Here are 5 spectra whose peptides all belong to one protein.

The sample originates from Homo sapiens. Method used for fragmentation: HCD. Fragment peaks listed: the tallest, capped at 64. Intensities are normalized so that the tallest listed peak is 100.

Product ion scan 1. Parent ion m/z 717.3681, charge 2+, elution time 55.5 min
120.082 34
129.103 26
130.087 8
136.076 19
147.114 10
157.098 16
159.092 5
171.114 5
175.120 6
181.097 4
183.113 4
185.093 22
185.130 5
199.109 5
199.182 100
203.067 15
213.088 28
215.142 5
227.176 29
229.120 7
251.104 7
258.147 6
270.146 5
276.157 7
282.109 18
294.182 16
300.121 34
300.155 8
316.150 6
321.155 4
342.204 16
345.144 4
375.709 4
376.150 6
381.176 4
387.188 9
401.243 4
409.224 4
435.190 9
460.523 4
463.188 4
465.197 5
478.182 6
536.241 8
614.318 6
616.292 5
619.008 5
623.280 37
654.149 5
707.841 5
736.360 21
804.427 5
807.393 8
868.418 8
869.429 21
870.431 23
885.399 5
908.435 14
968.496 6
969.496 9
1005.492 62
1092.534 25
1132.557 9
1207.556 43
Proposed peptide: LLDSPTALSMEEK
Estimated confidence: 0.99
Next best: none
Peak labels: 147.114 [y1], 276.157 [y2], 536.241 [y4], 623.280 [y5], 736.360 [y6], 807.393 [y7], 908.435 [y8], 1005.492 [y9], 1092.534 [y10], 1207.556 [y11], 227.176 [b2], 342.204 [b3], 129.103 [y1-H2O], 130.087 [y1-NH3], 258.147 [y2-H2O], 387.188 [y3-H2O], 199.182 [a2], 157.098 [int(SP-CO)], 171.114 [int(PT-CO)], 181.097 [int(PT-H2O)], 185.093 [int(SP)], 185.130 [int(AL)], 199.109 [int(PT)], 203.067 [int(DS)], 229.120 [int(LD)], 270.146 [int(PTA)], 282.109 [int(DSP-H2O)], 300.121 [int(DSP)], 316.150 [int(LDS)]

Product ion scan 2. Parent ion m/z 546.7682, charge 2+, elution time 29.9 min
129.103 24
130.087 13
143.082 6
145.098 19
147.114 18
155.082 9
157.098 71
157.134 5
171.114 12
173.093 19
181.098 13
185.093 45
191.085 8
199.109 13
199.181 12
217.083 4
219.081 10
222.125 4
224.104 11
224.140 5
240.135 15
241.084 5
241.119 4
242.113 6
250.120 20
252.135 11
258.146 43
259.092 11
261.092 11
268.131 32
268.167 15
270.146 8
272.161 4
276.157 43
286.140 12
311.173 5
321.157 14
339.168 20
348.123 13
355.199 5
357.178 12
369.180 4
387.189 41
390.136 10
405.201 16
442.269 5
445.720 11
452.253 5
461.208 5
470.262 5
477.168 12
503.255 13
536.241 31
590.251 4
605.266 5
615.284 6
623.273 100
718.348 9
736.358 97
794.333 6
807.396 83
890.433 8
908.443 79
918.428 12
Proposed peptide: SPTALSMEEK
Estimated confidence: 0.99
Next best: none
Peak labels: 147.114 [y1], 276.157 [y2], 405.201 [y3], 536.241 [y4], 623.273 [y5], 736.358 [y6], 807.396 [y7], 908.443 [y8], 503.255 [y9++], 185.093 [b2], 286.140 [b3], 357.178 [b4], 470.262 [b5], 129.103 [y1-H2O], 130.087 [y1-NH3], 387.189 [y3-H2O], 605.266 [y5-H2O], 718.348 [y6-H2O], 890.433 [y8-H2O], 445.720 [y8-H2O++], 268.131 [b3-H2O], 339.168 [b4-H2O], 452.253 [b5-H2O], 157.098 [a2], 258.146 [a3], 442.269 [a5], 145.098 [int(TA-CO)], 155.082 [int(TA-H2O)], 171.114 [int(PT-CO)], 173.093 [int(TA)], 181.098 [int(PT-H2O)], 191.085 [int(SM-CO)], 199.109 [int(PT)], 219.081 [int(SM)], 241.084 [int(EE-H2O)], 252.135 [int(PTA-H2O)], 259.092 [int(EE)], 261.092 [int(ME)], 270.146 [int(PTA)], 272.161 [int(ALS)], 348.123 [int(SME)], 390.136 [int(MEE)], 461.208 [int(LSME)], 477.168 [int(SMEE)]

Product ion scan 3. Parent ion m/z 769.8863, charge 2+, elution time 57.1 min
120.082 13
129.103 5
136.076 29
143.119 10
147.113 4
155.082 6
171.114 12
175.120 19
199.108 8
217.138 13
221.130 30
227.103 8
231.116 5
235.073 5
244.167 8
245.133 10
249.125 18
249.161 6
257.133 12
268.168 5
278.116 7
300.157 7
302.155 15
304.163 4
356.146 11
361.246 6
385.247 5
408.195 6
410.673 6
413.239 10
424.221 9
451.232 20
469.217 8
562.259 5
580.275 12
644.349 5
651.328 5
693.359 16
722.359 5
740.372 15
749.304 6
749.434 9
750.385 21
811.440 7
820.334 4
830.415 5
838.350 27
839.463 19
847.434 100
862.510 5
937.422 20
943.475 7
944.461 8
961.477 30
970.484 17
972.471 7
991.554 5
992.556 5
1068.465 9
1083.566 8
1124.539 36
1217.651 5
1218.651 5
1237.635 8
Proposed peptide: AVMLYNPGLEFER
Estimated confidence: 0.90
Next best: none
Peak labels: 175.120 [y1], 304.163 [y2], 451.232 [y3], 580.275 [y4], 693.359 [y5], 750.385 [y6], 847.434 [y7], 424.221 [y7++], 961.477 [y8], 1124.539 [y9], 1237.635 [y10], 171.114 [b2], 302.155 [b3], 562.259 [y4-H2O], 830.415 [y7-NH3], 943.475 [y8-H2O], 143.119 [a2], 155.082 [int(PG)], 217.138 [int(ML-CO)], 231.116 [int(VM)], 245.133 [int(ML)], 268.168 [int(PGL)], 278.116 [int(YN)], 300.157 [int(GLE)], 408.195 [int(MLY)], 120.082 [imm. F], 136.076 [imm. Y]

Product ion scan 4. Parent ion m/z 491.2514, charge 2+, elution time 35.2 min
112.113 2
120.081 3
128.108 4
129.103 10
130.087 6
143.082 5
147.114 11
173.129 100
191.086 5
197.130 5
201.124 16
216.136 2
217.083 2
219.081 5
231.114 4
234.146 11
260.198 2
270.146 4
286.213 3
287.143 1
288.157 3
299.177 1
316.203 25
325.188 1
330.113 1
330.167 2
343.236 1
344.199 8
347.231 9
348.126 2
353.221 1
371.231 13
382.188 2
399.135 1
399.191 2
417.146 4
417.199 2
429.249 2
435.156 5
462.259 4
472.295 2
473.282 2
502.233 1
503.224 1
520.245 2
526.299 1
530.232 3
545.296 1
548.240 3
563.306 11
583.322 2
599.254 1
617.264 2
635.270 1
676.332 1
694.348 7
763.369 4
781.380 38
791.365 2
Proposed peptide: SLSMTDLSK
Estimated confidence: 0.99
Next best: none
Peak labels: 147.114 [y1], 234.146 [y2], 347.231 [y3], 462.259 [y4], 563.306 [y5], 694.348 [y6], 781.380 [y7], 201.124 [b2], 288.157 [b3], 520.245 [b5], 635.270 [b6], 129.103 [y1-H2O], 130.087 [y1-NH3], 216.136 [y2-H2O], 545.296 [y5-H2O], 676.332 [y6-H2O], 763.369 [y7-H2O], 382.188 [y7-H2O++], 270.146 [b3-H2O], 502.233 [b5-H2O], 617.264 [b6-H2O], 173.129 [a2], 191.086 [int(SM-CO)], 217.083 [int(TD)], 219.081 [int(SM)], 330.113 [int(MTD-H2O)], 330.167 [int(TDL)], 348.126 [int(MTD)], 417.199 [int(TDLS)], 435.156 [int(SMTD)]

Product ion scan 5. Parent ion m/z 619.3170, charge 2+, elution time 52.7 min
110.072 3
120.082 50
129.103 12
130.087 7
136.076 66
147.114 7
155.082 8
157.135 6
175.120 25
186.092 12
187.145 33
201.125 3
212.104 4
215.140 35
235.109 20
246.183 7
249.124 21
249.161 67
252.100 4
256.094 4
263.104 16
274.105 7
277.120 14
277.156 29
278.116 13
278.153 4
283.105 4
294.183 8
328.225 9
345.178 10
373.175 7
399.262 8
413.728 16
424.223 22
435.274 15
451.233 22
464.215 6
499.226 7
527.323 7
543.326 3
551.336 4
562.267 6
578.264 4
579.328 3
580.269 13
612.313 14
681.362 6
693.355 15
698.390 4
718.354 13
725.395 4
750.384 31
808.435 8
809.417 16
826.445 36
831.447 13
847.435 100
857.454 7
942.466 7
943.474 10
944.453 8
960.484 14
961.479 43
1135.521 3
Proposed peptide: LYNPGLEFER
Estimated confidence: 0.99
Next best: none
Peak labels: 175.120 [y1], 451.233 [y3], 580.269 [y4], 693.355 [y5], 750.384 [y6], 847.435 [y7], 424.223 [y7++], 961.479 [y8], 277.156 [b2], 562.267 [y4-H2O], 943.474 [y8-H2O], 944.453 [y8-NH3], 249.161 [a2], 155.082 [int(PG)], 212.104 [int(NP)], 249.124 [int(EF-CO)], 277.120 [int(EF)], 278.116 [int(YN)], 120.082 [imm. F], 136.076 [imm. Y]

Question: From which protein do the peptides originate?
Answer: Kinesin-like protein KIF16B (KIF16B, Q96L93).

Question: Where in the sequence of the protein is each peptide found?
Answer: LLDSPTALSMEEK (395-407), SPTALSMEEK (398-407), SLSMTDLSK (573-581), AVMLYNPGLEFER (588-600), LYNPGLEFER (591-600).

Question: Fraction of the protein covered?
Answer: 35 of 1317 residues covered (3%).